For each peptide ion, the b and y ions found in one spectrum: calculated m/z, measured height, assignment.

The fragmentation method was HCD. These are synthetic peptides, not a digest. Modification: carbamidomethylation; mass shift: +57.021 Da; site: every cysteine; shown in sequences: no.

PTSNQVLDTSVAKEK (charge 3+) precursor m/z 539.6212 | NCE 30
528.241 = 1000 b5; 877.463 = 789 y8; 627.310 = 590 b6; 990.547 = 476 y9; 475.287 = 406 y4; 661.388 = 370 y6
762.436 = 360 y7; 760.402 = 289 y14 2+; 709.878 = 269 y13 2+; 574.356 = 218 y5; 381.721 = 198 y7 2+; 199.108 = 168 b2
439.235 = 152 y8 2+; 147.113 = 150 y1; 495.777 = 147 y9 2+; 855.421 = 144 b8; 404.250 = 132 y3; 400.183 = 123 b4
740.394 = 106 b7; 331.198 = 87 y6 2+; 666.362 = 77 y12 2+; 276.155 = 64 y2; 287.682 = 54 y5 2+; 286.140 = 52 b3
1089.615 = 50 y10

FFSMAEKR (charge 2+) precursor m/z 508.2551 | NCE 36
721.366 = 1000 y6; 303.214 = 282 y2; 175.119 = 228 y1; 503.294 = 213 y4; 634.334 = 204 y5; 868.435 = 194 y7
295.144 = 112 b2; 361.187 = 71 y6 2+; 432.257 = 57 y3; 382.176 = 55 b3; 434.721 = 35 y7 2+; 317.671 = 31 y5 2+
252.150 = 5 y4 2+

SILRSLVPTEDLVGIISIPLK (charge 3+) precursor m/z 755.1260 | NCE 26
840.555 = 1000 y8; 769.493 = 939 b7; 357.250 = 464 y3; 939.624 = 339 y9; 662.877 = 293 b12 2+; 1211.663 = 282 b11
606.335 = 280 b11 2+; 670.450 = 250 y6; 470.334 = 219 y4; 740.922 = 206 b14 2+; 557.366 = 191 y5; 747.943 = 176 y14 2+
797.464 = 166 b15 2+; 797.477 = 166 y15 2+; 783.534 = 159 y7; 712.411 = 156 b13 2+; 1324.747 = 154 b12; 201.123 = 85 b2
147.113 = 67 y1; 1480.837 = 43 b14; 1167.735 = 42 y11; 1052.708 = 42 y10; 967.594 = 39 b9; 1096.636 = 35 b10
897.522 = 29 b17 2+; 897.535 = 29 y17 2+; 854.006 = 26 b16 2+; 854.019 = 26 y16 2+; 433.777 = 21 b8 2+; 548.822 = 19 b10 2+
1423.816 = 19 b13; 1296.777 = 17 y12; 260.197 = 17 y2; 314.207 = 17 b3; 1494.878 = 12 y14; 1397.825 = 10 y13
385.250 = 9 b7 2+; 392.271 = 9 y7 2+

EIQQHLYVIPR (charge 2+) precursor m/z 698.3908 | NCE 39
647.388 = 1000 y5; 760.472 = 713 y6; 272.172 = 709 y2; 897.531 = 683 y7; 175.119 = 673 y1; 385.256 = 298 y3
1025.589 = 290 y8; 484.324 = 271 y4; 1153.648 = 152 y9; 636.310 = 137 b5; 243.134 = 135 b2; 371.193 = 111 b3
749.394 = 93 b6; 449.269 = 69 y7 2+; 912.457 = 43 b7

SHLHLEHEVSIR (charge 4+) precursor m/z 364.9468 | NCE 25
375.235 = 1000 y3; 427.717 = 436 b7 2+; 492.238 = 281 b8 2+; 474.303 = 247 y4; 428.223 = 186 b11 3+; 225.098 = 170 b2
175.119 = 170 y1; 370.706 = 125 y6 2+; 457.249 = 124 y11 3+; 717.368 = 123 b6; 288.203 = 106 y2; 603.346 = 105 y5
491.769 = 96 y8 2+; 411.563 = 83 y10 3+; 338.182 = 82 b3; 328.495 = 73 b8 3+; 238.124 = 68 b4 2+; 475.241 = 66 b4
285.480 = 56 b7 3+; 373.868 = 52 y9 3+; 560.299 = 46 y9 2+; 435.227 = 44 y7 2+; 588.325 = 34 b5; 188.121 = 30 y3 2+
359.188 = 25 b6 2+; 361.517 = 25 b9 3+; 740.405 = 19 y6; 237.655 = 17 y4 2+; 854.427 = 16 b7; 328.182 = 16 y8 3+
541.773 = 13 b9 2+; 616.841 = 11 y10 2+; 869.448 = 8 y7; 390.528 = 8 b10 3+; 585.289 = 8 b10 2+; 302.177 = 5 y5 2+
294.666 = 4 b5 2+; 247.473 = 4 y6 3+; 982.532 = 3 y8

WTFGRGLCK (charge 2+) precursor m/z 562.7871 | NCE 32
837.440 = 1000 y7; 938.488 = 695 y8; 469.747 = 276 y8 2+; 690.372 = 257 y6; 147.113 = 253 y1; 288.134 = 212 b2
419.224 = 198 y7 2+; 307.143 = 196 y2; 978.461 = 130 b8; 818.431 = 124 b7; 705.347 = 29 b6; 648.325 = 25 b5
633.350 = 24 y5

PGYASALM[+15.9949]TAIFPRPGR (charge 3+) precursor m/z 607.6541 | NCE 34
716.890 = 1000 y13 2+; 862.451 = 952 y16 2+; 155.081 = 911 b2; 318.145 = 776 b3; 752.409 = 733 y14 2+; 833.940 = 460 y15 2+
637.856 = 336 y11 2+; 673.374 = 326 y12 2+; 389.182 = 251 b4; 581.313 = 224 y10 2+; 329.193 = 217 y3; 507.796 = 172 y9 2+
582.347 = 169 y5; 729.415 = 162 y6; 175.119 = 134 y1; 457.272 = 121 y8 2+; 842.500 = 87 y7; 1014.584 = 85 y9
365.211 = 74 y6 2+; 476.214 = 63 b5; 913.537 = 60 y8; 547.251 = 55 b6; 421.753 = 47 y7 2+; 660.335 = 44 b7
291.677 = 37 y5 2+; 795.411 = 33 b15 2+; 485.294 = 17 y4